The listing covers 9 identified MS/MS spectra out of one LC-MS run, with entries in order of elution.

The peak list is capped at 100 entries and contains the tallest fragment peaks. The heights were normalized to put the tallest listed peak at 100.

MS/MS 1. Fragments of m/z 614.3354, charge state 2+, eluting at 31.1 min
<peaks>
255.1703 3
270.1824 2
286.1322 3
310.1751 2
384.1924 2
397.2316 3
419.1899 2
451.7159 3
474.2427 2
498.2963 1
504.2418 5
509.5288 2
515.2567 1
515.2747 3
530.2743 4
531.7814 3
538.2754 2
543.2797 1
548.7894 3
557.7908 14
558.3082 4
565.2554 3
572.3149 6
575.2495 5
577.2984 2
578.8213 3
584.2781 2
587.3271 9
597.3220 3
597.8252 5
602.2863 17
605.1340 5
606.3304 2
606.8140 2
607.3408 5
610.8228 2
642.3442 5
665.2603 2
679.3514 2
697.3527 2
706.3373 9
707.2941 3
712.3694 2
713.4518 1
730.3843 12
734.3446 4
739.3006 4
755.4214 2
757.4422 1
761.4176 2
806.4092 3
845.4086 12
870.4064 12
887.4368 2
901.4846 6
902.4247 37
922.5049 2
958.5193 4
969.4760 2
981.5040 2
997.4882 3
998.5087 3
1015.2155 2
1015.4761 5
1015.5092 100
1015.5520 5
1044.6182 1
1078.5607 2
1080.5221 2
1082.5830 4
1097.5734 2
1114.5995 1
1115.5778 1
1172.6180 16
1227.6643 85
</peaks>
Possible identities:
* IVLGDKEYYK (99%)
Molecular formula: C58H90N12O17
Marked peaks: 310.1751 = y2 | 602.2863 = y4 | 730.3843 = y5 | 845.4086 = y6 | 902.4247 = y7 | 451.7159 = y7^2 | 1015.5092 = y8 | 1114.5995 = y9 | 557.7908 = y9^2 | 498.2963 = b5 | 755.4214 = b7 | 584.2781 = y4-18 | 712.3694 = y5-18 | 997.4882 = y8-18 | 548.7894 = y9-18^2 | 1227.6643 = parent | 270.1824 = int. VLG

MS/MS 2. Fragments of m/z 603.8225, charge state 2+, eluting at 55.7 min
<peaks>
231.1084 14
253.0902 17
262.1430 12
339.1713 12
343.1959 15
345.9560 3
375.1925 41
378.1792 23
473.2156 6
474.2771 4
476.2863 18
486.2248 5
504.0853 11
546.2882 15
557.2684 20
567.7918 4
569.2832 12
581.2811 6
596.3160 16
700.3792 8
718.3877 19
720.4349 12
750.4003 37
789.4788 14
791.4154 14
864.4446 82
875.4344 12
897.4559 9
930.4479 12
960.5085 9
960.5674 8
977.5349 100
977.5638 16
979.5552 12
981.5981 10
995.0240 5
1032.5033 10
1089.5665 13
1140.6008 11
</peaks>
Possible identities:
* TQINFIVEDK (90%)
Molecular formula: C54H87N13O18
Marked peaks: 262.1430 = y2 | 750.4003 = y6 | 864.4446 = y7 | 977.5349 = y8 | 343.1959 = b3 | 473.2156 = y4-17 | 960.5085 = y8-17 | 700.3792 = b6-17

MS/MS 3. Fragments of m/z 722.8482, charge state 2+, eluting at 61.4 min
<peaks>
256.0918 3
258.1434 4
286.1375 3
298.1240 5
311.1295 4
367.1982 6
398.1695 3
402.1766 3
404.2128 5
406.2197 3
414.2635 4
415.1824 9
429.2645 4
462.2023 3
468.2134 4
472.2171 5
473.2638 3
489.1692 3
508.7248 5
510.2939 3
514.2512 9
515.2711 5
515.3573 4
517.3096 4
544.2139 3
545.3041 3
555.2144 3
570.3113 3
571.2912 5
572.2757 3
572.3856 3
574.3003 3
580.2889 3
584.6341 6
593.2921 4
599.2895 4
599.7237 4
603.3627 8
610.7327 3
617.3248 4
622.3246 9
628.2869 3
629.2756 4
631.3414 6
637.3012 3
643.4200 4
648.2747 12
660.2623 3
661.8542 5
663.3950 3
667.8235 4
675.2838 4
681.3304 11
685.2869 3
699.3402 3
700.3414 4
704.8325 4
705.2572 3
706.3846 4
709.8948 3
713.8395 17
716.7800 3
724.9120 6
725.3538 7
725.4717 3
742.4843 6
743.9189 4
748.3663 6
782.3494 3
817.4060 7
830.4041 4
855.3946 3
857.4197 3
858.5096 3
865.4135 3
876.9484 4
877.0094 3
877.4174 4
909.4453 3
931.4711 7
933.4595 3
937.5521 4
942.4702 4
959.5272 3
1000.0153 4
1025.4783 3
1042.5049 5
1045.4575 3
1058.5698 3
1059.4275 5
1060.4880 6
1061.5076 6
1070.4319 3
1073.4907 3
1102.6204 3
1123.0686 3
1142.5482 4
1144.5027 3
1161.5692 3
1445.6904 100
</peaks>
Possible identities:
* DGIVENWNIGAEK (90%)
Molecular formula: C63H97N17O22
Marked peaks: 404.2128 = y4 | 631.3414 = y6 | 817.4060 = y7 | 931.4711 = y8 | 1060.4880 = y9 | 580.2889 = y10^2 | 286.1375 = b3 | 514.2512 = b5 | 628.2869 = b6 | 1042.5049 = y9-18 | 1142.5482 = y10-17 | 571.2912 = y10-18^2 | 367.1982 = b4-18 | 258.1434 = a3 | 713.8395 = parent-18^2

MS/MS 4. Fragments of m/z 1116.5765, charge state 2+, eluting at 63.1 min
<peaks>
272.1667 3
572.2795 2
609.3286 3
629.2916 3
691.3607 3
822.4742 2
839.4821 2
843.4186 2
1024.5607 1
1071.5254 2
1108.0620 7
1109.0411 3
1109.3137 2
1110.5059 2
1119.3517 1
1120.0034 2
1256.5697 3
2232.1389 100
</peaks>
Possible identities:
* QIVHTFLGQTYTLTQNDPR (90%)
Molecular formula: C99H154N28O31
Marked peaks: 272.1667 = y2 | 629.2916 = y5 | 843.4186 = y7 | 839.4821 = b7 | 1024.5607 = b9 | 1108.0620 = parent-17^2

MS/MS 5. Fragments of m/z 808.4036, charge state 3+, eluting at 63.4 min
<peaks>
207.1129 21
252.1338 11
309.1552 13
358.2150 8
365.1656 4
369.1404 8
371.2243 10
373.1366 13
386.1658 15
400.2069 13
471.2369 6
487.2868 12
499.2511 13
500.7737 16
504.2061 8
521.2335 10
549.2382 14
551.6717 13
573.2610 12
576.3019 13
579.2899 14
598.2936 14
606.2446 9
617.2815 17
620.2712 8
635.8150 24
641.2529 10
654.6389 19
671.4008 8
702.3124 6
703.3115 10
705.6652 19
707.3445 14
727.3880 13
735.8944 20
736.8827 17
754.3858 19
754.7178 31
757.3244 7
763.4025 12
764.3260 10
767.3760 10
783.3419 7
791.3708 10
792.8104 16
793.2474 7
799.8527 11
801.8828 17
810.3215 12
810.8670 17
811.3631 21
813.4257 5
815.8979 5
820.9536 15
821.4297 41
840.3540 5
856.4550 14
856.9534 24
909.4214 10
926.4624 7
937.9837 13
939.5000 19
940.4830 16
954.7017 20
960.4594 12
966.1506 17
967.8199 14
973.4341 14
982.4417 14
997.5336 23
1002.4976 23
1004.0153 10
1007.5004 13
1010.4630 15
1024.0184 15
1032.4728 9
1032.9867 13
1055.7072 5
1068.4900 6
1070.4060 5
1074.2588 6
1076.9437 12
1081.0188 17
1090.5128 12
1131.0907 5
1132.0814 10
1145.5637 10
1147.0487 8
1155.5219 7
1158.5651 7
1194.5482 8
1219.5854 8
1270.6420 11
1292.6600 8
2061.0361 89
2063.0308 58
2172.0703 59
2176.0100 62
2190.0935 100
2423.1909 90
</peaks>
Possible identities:
* YAQGEYAGIISIC[+57.0215]PNDGKELPK (99%)
Molecular formula: C107H167N27O35S
Marked peaks: 671.4008 = y6 | 997.5336 = y9 | 579.2899 = y10^2 | 1270.6420 = y11 | 635.8150 = y11^2 | 735.8944 = y13^2 | 820.9536 = y15^2 | 856.4550 = y16^2 | 937.9837 = y17^2 | 1002.4976 = y18^2 | 2061.0361 = y19 | 549.2382 = b5 | 783.3419 = b7 | 840.3540 = b8 | 1090.5128 = b20^2 | 2172.0703 = y20-17 | 960.4594 = b18-18^2 | 207.1129 = a2 | 521.2335 = a5 | 2423.1909 = parent | 386.1658 = int. AQGE | 856.9534 = y16^2 iso1

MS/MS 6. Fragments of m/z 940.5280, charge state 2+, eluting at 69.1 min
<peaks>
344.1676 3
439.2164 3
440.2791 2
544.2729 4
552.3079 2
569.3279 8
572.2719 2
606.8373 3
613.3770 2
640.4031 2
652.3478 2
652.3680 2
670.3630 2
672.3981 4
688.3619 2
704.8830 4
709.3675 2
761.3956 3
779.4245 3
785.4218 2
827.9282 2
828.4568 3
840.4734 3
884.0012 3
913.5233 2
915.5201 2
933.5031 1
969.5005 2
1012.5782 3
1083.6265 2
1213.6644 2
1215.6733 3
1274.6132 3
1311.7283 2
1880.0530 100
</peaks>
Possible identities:
* LIVNEVEAVKPMAELPK (99%)
Molecular formula: C85H146N20O25S
Marked peaks: 688.3619 = y6 | 785.4218 = y7 | 913.5233 = y8 | 1012.5782 = y9 | 1083.6265 = y10 | 606.8373 = y11^2 | 1311.7283 = y12 | 884.0012 = y16^2 | 440.2791 = b4 | 569.3279 = b5 | 670.3630 = y6-18 | 552.3079 = b5-17 | 779.4245 = b7-18 | 1880.0530 = parent

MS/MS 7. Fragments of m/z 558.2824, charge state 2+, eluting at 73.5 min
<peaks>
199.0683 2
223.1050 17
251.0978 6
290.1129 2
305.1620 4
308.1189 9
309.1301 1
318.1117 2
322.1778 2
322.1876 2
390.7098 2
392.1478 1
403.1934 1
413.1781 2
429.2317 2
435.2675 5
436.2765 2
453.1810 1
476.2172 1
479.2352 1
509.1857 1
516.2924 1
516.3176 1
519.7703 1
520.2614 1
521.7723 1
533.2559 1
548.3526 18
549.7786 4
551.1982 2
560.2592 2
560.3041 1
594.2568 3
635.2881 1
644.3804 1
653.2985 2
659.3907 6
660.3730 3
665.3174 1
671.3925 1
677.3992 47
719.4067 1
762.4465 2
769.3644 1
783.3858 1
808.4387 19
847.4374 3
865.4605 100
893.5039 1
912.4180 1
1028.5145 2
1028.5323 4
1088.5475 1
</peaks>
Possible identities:
* SYGMELLFR (99%)
Molecular formula: C51H78N12O14S
Marked peaks: 322.1876 = y2 | 435.2675 = y3 | 548.3526 = y4 | 677.3992 = y5 | 808.4387 = y6 | 865.4605 = y7 | 1028.5145 = y8 | 251.0978 = b2 | 308.1189 = b3 | 305.1620 = y2-17 | 659.3907 = y5-18 | 660.3730 = y5-17 | 847.4374 = y7-18 | 290.1129 = b3-18 | 223.1050 = a2 | 549.7786 = parent-17^2 | 318.1117 = int. GME

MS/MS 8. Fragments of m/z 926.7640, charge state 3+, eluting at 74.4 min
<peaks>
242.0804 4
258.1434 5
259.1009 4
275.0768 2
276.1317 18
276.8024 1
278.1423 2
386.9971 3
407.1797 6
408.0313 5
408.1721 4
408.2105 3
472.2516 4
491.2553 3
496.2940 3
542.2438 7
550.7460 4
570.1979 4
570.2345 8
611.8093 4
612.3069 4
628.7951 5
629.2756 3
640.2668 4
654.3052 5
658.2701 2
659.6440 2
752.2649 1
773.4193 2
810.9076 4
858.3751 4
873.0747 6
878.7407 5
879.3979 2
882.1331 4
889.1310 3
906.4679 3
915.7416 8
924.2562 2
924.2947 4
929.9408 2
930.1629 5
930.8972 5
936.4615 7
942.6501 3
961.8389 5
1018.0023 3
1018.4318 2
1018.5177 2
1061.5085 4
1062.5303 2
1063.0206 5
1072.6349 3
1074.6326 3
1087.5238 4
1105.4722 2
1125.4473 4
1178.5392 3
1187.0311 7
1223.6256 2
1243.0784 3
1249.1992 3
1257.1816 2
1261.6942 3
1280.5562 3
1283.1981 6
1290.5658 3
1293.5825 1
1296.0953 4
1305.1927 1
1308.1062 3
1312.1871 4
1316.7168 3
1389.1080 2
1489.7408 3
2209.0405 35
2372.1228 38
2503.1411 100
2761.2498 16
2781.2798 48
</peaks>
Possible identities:
* FQMYSSDWIDGLNPNKDIYTENK (90%)
Molecular formula: C124H180N30O41S
Marked peaks: 491.2553 = y4 | 654.3052 = y5 | 810.9076 = y14^2 | 1018.0023 = y17^2 | 1061.5085 = y18^2 | 2209.0405 = y19 | 2372.1228 = y20 | 2503.1411 = y21 | 276.1317 = b2 | 407.1797 = b3 | 570.2345 = b4 | 1243.0784 = y21-18^2 | 542.2438 = a4

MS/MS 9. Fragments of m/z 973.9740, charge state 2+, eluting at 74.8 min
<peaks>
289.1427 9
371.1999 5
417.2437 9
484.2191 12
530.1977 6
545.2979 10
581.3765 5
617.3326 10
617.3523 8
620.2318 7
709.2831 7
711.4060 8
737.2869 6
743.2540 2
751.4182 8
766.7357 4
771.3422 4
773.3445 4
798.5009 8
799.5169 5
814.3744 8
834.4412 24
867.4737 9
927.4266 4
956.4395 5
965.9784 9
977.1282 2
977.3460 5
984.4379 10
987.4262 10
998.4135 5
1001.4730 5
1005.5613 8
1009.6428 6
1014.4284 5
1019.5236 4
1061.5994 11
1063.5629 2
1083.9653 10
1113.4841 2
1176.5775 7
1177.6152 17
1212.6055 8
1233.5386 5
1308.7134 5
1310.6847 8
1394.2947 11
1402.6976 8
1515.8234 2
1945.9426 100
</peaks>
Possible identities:
* LQDNNWDGAVFAAAGLER (90%)
Molecular formula: C85H127N25O28
Marked peaks: 417.2437 = y3 | 545.2979 = y5 | 834.4412 = y8 | 1176.5775 = y12 | 771.3422 = b6 | 1014.4284 = b9 | 1113.4841 = b10

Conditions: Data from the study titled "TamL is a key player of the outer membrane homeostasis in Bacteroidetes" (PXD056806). Sample from Flavobacterium johnsoniae. Recorded for this sample: medium: CYE medium. The proteins had been digested by trypsin. These spectra were measured on timsTOF Pro.